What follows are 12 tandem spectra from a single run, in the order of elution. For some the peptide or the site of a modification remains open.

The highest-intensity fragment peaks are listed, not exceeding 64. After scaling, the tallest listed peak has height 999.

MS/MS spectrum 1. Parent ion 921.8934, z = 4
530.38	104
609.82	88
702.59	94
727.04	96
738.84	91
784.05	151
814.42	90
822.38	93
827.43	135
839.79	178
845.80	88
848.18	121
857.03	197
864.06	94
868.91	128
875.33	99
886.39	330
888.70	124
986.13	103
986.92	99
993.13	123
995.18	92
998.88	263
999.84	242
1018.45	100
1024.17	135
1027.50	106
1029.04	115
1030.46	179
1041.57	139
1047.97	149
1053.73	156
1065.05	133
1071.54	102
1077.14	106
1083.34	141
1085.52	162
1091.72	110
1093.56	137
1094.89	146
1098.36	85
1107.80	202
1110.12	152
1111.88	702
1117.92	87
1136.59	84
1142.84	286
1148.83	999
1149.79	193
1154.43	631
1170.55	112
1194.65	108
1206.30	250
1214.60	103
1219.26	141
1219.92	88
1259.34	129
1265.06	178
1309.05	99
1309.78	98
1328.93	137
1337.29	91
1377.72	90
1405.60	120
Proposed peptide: SHQSSYGQHGSGSSQSSGYGQHGSSSGQTFGFGQ[Deamidated]HR
Chance of being right: 0.25
Runners-up: SHQSSYGQHGSGSSQSSGYGQHGSSSGQ[Deamidated]TFGFGQHR (confidence 0.25); SHQSSYGQHGSGSSQSSGYGQ[Deamidated]HGSSSGQTFGFGQHR (confidence 0.20); SHQSSYGQHGSGSSQ[Deamidated]SSGYGQHGSSSGQTFGFGQHR (confidence 0.05)
Observed mass: 3683.544 Da
Peak identities under the best match:
b8: 875.33
b21++: 1047.97
y21++: 1085.52
y33+++: 1111.88
y34+++: 1154.43
y25++: 1265.06
y12: 1309.78
y27++: 1337.29
y28++: 1405.60

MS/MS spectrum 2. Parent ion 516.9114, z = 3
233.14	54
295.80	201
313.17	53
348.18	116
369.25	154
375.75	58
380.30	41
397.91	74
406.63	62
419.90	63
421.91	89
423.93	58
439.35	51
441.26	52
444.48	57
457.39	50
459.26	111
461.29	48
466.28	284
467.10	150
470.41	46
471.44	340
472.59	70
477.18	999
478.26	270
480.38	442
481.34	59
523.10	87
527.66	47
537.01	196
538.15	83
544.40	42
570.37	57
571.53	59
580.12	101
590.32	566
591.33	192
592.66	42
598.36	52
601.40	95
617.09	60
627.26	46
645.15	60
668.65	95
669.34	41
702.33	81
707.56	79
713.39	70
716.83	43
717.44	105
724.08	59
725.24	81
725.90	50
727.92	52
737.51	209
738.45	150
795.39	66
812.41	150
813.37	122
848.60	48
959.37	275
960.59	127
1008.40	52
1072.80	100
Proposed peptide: VNKDD[Dehydrated]EEFIESNK
Chance of being right: 0.35
Runners-up: VNKD[Dehydrated]DEEFIESNK (confidence 0.30); VNKDDEE[Dehydrated]FIESNK (confidence 0.15); VNKDDE[Dehydrated]EFIESNK (confidence 0.10)
Species: Homo sapiens; Observed mass: 1547.712 Da
Peak identities under the best match:
y5++: 295.80
y3: 348.18
y6++: 369.25
b7++: 406.63
b4: 457.39
y4-H2O: 459.26
b8-H2O++: 471.44
y4: 477.18
y4 isotope: 478.26
b8++: 480.38
b9++: 537.01
y5: 590.32
y5 isotope: 591.33
b10++: 601.40
y11++: 668.65
y12++: 725.24
y6: 737.51
b7: 812.41
b8: 959.37

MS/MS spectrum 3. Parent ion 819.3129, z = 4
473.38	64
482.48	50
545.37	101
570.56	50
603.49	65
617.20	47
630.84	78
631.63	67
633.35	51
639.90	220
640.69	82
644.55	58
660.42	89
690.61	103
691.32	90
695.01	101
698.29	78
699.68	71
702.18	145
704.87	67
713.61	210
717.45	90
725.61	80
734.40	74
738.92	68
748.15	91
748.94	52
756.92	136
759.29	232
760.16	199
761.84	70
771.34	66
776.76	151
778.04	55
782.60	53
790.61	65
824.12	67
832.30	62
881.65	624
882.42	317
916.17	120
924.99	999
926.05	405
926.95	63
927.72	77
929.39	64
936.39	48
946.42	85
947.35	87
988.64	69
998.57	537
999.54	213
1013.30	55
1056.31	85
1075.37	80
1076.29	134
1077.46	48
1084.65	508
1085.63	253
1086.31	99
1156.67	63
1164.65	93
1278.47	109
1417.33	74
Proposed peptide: LRC[Carbamidomethyl]N[Deamidated]GDNDC[Carbamidomethyl]GDFSDEDDC[Carbamidomethyl]ESEPRPPC[Carbamidomethyl]R isolated at M+1
Chance of being right: 0.85
Chemical formula: C125H189N41O55S4; Species: Homo sapiens; Observed mass: 3273.222 Da (M+1 peak); Residues the ladder does not order: L1-N4, G5-D6, N7-D8, C18-E19, S20-E21, P22-R27
Peak identities:
b4: 545.37
b11++: 639.90
y10++: 644.55
y11++: 702.18
b12++: 713.61
b6: 717.45
b13-H2O++: 748.15
b13++: 756.92
y12++: 759.29
y19+++: 776.76
y6: 782.60
y13++: 824.12
y14++: 881.65
y15++: 924.99
b8-NH3: 929.39
b16++: 936.39
b8: 946.42
y8: 998.57
y8 isotope: 999.54
y17++: 1056.31
y18++: 1084.65
y19++: 1164.65
b11: 1278.47

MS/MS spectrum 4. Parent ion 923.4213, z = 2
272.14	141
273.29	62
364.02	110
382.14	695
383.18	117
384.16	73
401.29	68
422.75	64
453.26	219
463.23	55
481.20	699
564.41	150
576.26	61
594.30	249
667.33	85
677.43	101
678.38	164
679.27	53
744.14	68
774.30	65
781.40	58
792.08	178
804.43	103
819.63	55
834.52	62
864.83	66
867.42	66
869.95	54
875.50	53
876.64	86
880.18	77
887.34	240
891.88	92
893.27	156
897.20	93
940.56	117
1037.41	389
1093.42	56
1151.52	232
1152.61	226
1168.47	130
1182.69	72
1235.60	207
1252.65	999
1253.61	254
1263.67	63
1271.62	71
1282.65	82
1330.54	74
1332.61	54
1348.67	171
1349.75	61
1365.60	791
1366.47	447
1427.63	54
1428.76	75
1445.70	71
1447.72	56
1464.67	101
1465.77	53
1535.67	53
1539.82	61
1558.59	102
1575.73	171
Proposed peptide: FD[Dehydrated]HVITNMNNNYEPR
Chance of being right: 0.85
Chemical formula: C80H116N24O25S; Mass error: +0.9 ppm; Species: Homo sapiens; Observed mass: 1844.828 Da; Residues the ladder does not order: F1-H3, P14-R15
Peak identities:
y2: 272.14
b3-H2O: 364.02
b3: 382.14
y3: 401.29
a4: 453.26
b4-H2O: 463.23
b4: 481.20
y4: 564.41
b5: 594.30
a6: 667.33
b6-H2O: 677.43
y5: 678.38
y5 isotope: 679.27
y6-H2O: 774.30
a7: 781.40
b8: 940.56
y8: 1037.41
y9: 1151.52
b10: 1168.47
y10-NH3: 1235.60
y10: 1252.65
y10 isotope: 1253.61
b11: 1282.65
y11-NH3: 1348.67
y11-NH3 isotope: 1349.75
y11: 1365.60
y11 isotope: 1366.47
b12-H2O: 1427.63
b12: 1445.70
y12-NH3: 1447.72
y12: 1464.67
y12 isotope: 1465.77

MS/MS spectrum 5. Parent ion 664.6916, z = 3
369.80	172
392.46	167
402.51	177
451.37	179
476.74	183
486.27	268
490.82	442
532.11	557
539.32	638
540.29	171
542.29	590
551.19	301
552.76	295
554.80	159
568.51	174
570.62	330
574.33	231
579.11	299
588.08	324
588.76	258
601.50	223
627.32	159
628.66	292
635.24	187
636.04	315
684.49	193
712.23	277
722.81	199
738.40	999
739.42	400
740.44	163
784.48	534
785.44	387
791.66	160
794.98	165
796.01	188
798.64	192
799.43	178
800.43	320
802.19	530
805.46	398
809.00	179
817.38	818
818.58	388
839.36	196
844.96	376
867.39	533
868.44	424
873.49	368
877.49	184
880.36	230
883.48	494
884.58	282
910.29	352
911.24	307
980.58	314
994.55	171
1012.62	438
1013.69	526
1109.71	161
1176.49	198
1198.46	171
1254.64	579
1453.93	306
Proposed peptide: RTVNALEVELQ[Deamidated]AQHNLR
Chance of being right: 0.55
Runners-up: RTVNALEVELQAQ[Deamidated]HNLR (confidence 0.40)
Observed mass: 1991.053 Da
Peak identities under the best match:
y6++: 369.80
y8++: 490.82
y4: 539.32
y4 isotope: 540.29
b5: 542.29
y15+++: 579.11
y6: 738.40
y6 isotope: 739.42
b7: 784.48
b14++: 796.01
y7: 867.39
b8: 883.48
b8 isotope: 884.58
y8: 980.58
b9-H2O: 994.55
b9: 1012.62
y9: 1109.71
b11: 1254.64

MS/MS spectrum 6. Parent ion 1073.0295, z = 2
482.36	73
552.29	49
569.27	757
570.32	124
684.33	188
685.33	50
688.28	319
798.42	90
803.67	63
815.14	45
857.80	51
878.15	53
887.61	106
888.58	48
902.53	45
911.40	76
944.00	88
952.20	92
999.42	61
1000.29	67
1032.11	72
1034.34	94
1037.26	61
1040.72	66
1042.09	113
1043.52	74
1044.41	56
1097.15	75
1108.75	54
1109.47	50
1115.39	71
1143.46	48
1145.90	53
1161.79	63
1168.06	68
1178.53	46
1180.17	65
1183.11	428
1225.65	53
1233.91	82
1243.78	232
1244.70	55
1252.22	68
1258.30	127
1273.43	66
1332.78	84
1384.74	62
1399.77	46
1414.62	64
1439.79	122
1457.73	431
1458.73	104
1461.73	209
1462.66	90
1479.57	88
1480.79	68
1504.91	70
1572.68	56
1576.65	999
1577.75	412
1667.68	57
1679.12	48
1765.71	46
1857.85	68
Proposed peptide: MRPSTDTITVMVEN[Deamidated]SHGLR
Chance of being right: 0.99
Chemical formula: C88H149N27O31S2; Mass error: +4.2 ppm; Observed mass: 2144.044 Da; Residues the ladder does not order: M1-T5, T7-I8, T9-V10, M11-V12, H16-R19
Peak identities:
y4: 482.36
y5-NH3: 552.29
y5: 569.27
y5 isotope: 570.32
y6: 684.33
y6 isotope: 685.33
b6: 688.28
b8: 902.53
y9: 1043.52
y9 isotope: 1044.41
y11-H2O: 1225.65
y11: 1243.78
y11 isotope: 1244.70
b12: 1332.78
y13-H2O: 1439.79
y13: 1457.73
y13 isotope: 1458.73
b13: 1461.73
b13 isotope: 1462.66
y14: 1572.68
b14: 1576.65
b14 isotope: 1577.75

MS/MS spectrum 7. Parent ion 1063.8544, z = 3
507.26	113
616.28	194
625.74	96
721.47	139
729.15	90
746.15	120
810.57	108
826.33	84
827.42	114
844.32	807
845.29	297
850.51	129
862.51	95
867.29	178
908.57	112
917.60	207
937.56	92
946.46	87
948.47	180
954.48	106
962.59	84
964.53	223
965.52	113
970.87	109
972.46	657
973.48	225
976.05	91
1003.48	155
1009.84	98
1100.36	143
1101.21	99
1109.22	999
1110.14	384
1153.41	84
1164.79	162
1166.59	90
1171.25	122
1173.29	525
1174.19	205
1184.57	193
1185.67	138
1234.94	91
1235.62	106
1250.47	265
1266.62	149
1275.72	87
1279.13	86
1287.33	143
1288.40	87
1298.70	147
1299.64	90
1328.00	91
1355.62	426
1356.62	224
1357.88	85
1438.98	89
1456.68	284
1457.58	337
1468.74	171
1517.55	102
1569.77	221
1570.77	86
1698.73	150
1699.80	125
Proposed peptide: RPSC[Carbamidomethyl]DIDKPPPNIELTGNGYNELTGQFR isolated at M+1
Chance of being right: 0.50
Runners-up: RPSC[Carbamidomethyl]DIDKPPPNIELTGN[Deamidated]GYNELTGQFR (confidence 0.30)
Species: Homo sapiens; Observed mass: 3188.541 Da (M+1 peak)
Peak identities under the best match:
y4: 507.26
b5: 616.28
y6: 721.47
b13++: 746.15
b14++: 810.57
b7-H2O: 826.33
b7: 844.32
b7 isotope: 845.29
y7: 850.51
b16-H2O++: 908.57
b16++: 917.60
y8-H2O or b17++: 946.46
b8-H2O or y17-H2O++: 954.48
y8: 964.53
y8 isotope: 965.52
b8: 972.46
b8 isotope: 973.48
y20++: 1109.22
b10: 1166.59
y21++: 1173.29
y10: 1184.57
y10 isotope: 1185.67
a11: 1235.62
y23++: 1287.33
y11: 1298.70
y11 isotope: 1299.64
y12: 1355.62
y12 isotope: 1356.62
y13: 1456.68
y14: 1569.77
y14 isotope: 1570.77
y15: 1698.73
y15 isotope: 1699.80

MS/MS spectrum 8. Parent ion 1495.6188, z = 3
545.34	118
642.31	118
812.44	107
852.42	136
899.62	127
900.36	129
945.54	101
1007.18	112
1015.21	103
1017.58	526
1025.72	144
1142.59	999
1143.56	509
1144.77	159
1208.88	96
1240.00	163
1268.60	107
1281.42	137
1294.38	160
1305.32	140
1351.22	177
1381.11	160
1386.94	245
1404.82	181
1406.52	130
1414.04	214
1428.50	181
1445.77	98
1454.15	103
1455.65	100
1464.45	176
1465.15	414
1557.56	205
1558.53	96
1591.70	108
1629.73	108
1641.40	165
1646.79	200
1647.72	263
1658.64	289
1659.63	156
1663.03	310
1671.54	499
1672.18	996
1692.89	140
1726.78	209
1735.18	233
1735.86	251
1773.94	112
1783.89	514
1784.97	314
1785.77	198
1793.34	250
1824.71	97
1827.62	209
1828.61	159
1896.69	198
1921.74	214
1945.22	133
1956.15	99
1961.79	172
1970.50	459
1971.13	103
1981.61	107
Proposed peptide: YYSYYC[Carbamidomethyl]DEHFETPSGSYWDHIHC[Carbamidomethyl]TQ[Deamidated]DGWSPAVPC[Carbamidomethyl]LR
Chance of being right: 0.55
Runners-up: YYSYYC[Carbamidomethyl]DEHFETPSGSYWDHIHC[Carbamidomethyl]TQDGWSPAVPC[Carbamidomethyl]LR isolated at M+1 (confidence 0.05)
Observed mass: 4483.835 Da
Peak identities under the best match:
y4: 545.34
y7: 812.44
y8: 899.62
b6: 900.36
y10: 1142.59
y10 isotope: 1143.56
b9: 1281.42
b21++: 1351.22
y34+++: 1386.94
y24++: 1414.04
b10: 1428.50
y25-H2O++: 1455.65
b11: 1557.56
b11 isotope: 1558.53
y14-H2O: 1629.73
y14: 1647.72
b12: 1658.64
b12 isotope: 1659.63
y28++: 1671.54
b26++: 1672.18
y29-H2O++: 1726.78
y29++: 1735.86
y30++: 1793.34
b14-H2O: 1824.71
b31++: 1921.74
b32-H2O++: 1961.79
b32++: 1970.50

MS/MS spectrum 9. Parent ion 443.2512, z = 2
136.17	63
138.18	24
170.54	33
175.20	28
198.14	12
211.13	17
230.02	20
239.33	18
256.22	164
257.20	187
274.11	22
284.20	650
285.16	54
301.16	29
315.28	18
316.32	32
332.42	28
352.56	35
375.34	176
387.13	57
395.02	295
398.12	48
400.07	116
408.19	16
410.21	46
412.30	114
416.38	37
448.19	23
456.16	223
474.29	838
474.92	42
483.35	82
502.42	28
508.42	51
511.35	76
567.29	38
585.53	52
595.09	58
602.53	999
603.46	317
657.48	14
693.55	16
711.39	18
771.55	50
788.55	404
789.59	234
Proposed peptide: PWQVSLR
Chance of being right: 0.99
Chemical formula: C41H64N12O10; Mass error: +1.1 ppm; Observed mass: 884.488 Da; Residues the ladder does not order: S5-L6
Peak identities:
y1: 175.20
a2: 256.22
b2: 284.20
y3: 375.34
y6++: 395.02
b3: 412.30
y4: 474.29
a4: 483.35
b4: 511.35
y5: 602.53
y5 isotope: 603.46
y6-NH3: 771.55
y6: 788.55
y6 isotope: 789.59

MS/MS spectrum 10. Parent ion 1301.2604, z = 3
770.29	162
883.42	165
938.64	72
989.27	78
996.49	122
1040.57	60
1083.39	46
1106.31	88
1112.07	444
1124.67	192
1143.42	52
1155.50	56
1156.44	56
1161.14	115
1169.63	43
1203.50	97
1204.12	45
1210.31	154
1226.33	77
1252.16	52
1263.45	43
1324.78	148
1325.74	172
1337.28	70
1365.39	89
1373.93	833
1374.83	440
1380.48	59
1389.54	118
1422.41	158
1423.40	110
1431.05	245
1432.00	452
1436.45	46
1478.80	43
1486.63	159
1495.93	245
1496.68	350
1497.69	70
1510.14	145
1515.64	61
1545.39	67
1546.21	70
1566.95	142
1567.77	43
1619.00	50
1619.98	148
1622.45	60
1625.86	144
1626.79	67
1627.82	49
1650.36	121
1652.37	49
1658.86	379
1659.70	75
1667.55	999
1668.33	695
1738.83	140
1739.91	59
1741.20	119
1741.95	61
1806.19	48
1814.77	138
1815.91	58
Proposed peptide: LC[Carbamidomethyl]FFPFVEN[Deamidated]GHSESSGQ[Deamidated]THLEGDTVQIIC[Carbamidomethyl]NTGYR
Chance of being right: 0.60
Runners-up: LC[Carbamidomethyl]FFPFVEN[Deamidated]GHSESSGQTHLEGDTVQIIC[Carbamidomethyl]NTGYR isolated at M+1 (confidence 0.40)
Observed mass: 3900.759 Da
Peak identities under the best match:
y6: 770.29
y7: 883.42
y16++: 938.64
y17++: 989.27
y8: 996.49
b8: 1040.57
y30+++: 1112.07
y9: 1124.67
b9: 1155.50
b21++: 1203.50
y32+++: 1210.31
y11: 1324.78
y25++: 1373.93
b25++: 1389.54
y26++: 1432.00
y13-H2O: 1478.80
y27++: 1495.93
y13: 1496.68
y13 isotope: 1497.69
b27++: 1510.14
b28++: 1566.95
y14: 1625.86
y14 isotope: 1626.79
y30-H2O++: 1658.86
y30++: 1667.55
y15: 1738.83
y15 isotope: 1739.91
y31++: 1741.20
y32++: 1814.77

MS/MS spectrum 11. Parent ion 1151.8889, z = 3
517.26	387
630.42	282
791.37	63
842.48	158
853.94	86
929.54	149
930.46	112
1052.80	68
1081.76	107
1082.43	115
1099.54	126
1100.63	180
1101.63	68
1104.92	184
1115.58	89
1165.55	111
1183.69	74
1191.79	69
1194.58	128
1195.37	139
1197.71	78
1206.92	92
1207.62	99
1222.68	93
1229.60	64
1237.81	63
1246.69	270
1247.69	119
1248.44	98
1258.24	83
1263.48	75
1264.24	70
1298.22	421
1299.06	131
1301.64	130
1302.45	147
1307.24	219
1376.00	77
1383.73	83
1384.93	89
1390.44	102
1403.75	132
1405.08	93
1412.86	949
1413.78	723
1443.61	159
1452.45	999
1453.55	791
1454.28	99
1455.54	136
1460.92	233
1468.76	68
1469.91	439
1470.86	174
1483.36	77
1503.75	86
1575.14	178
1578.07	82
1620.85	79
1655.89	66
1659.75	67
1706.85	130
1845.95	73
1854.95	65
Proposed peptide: [Formyl]-FSC[Carbamidomethyl]KPGFTIVGPNSVQC[Carbamidomethyl]YHFGLSPDLPIC[Carbamidomethyl]K
Chance of being right: 0.80
Runners-up: FS[Formyl]C[Carbamidomethyl]KPGFTIVGPNSVQC[Carbamidomethyl]YHFGLSPDLPIC[Carbamidomethyl]K (confidence 0.10)
Species: Homo sapiens; Observed mass: 3452.645 Da
Peak identities under the best match:
y4: 517.26
y5: 630.42
y7: 842.48
y14++: 853.94
y8: 929.54
y8 isotope: 930.46
y10: 1099.54
b19++: 1104.92
b10: 1165.55
y21++ or a11: 1194.58
b21-H2O++: 1197.71
b21++: 1206.92
b11: 1222.68
y11-NH3: 1229.60
y11: 1246.69
y11 isotope: 1247.69
b22++: 1263.48
y23++ or b12-H2O: 1301.64
y12: 1383.73
y12 isotope: 1384.93
y25++ or b25-H2O++: 1403.75
b25++: 1412.86
y26++: 1452.45
b14-NH3: 1503.75
y14: 1706.85

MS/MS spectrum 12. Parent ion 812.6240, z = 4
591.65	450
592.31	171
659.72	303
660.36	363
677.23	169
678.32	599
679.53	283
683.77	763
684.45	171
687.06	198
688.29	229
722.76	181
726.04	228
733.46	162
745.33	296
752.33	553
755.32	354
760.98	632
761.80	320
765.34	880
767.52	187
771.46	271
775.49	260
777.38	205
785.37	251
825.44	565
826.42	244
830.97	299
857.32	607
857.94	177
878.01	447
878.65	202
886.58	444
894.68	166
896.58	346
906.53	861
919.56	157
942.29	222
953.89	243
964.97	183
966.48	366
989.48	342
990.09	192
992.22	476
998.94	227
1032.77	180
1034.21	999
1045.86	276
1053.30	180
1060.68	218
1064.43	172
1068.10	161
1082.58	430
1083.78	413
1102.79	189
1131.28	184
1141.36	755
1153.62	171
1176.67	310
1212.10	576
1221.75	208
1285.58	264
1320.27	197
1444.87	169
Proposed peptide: [Formyl]-DGWHSWPIAHQWPQGPSAVDAAFSWEEK
Chance of being right: 0.25
Runners-up: DGWHS[Formyl]WPIAHQWPQGPSAVDAAFSWEEK (confidence 0.10)
Observed mass: 3246.467 Da
Peak identities under the best match:
y10++ or y4: 591.65
y5: 678.32
b12++: 765.34
y6: 825.44
y6 isotope: 826.42
b14++: 878.01
b24+++: 886.58
y7: 896.58
b15++: 906.53
b8-H2O or b17-H2O++: 989.48
b17++: 998.94
b18++: 1034.21
y9: 1082.58
b20++: 1141.36
b21++: 1176.67
b22++: 1212.10
b23++: 1285.58
b24-H2O++: 1320.27

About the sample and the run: Sample from Homo sapiens. Plasma proteomics of human participants challenged with wild-type toxigenic or toxin-negative Salmonella Typhi, compared with uninfected baseline samples. The study asks which host proteins are released in response to typhoid toxin during bacteraemia. The sample: material: blood plasma, immunodepleted of 14 abundant proteins. The peptides come from proteins digested with trypsin. Precursors were fragmented using CID; instrument: LTQ Orbitrap Elite. Fragment m/z values are accurate only to about 0.5.